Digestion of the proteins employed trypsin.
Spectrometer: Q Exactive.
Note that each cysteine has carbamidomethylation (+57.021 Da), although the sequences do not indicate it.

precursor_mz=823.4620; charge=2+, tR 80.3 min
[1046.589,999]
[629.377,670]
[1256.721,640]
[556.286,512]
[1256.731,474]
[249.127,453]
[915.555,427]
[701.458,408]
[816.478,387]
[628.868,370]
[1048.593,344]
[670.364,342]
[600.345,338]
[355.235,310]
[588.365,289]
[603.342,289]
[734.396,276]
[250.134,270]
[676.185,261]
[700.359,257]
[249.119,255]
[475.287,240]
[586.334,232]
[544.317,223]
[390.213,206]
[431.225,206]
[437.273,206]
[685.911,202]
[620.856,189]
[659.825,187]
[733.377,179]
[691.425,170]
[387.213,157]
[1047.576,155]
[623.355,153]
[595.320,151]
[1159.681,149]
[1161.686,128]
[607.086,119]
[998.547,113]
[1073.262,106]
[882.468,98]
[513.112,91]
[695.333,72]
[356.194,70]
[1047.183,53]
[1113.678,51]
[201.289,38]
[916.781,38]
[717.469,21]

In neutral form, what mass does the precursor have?
In daltons, 1644.909, from (m/z − 1.00728) × 2.

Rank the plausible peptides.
{"EFLPIMVDILQSIK": "99%"}

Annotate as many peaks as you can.
475.287 = y4; 588.365 = y5 +L; 701.458 = y6 +I; 816.478 = y7 +D; 915.555 = y8 +V; 1046.589 = y9 +M; 1159.681 = y10 +I; 1256.731 = y11 +P; 628.868 = y11^2; 600.345 = b5; 249.127 = a2; 355.235 = internal-ILQ

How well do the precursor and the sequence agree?
The theoretical value, m/z 823.4653, yields a relative error of -4.0 ppm.

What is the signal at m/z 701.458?
Assignment for m/z 701.458: y6, i.e. the last 6 residues (ILQSIK), charge 1+.

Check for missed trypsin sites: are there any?
No missed cleavages.

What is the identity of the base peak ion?
You are looking at y9 at m/z 1046.589, which corresponds to the last 9 residues (MVDILQSIK), charge 1+.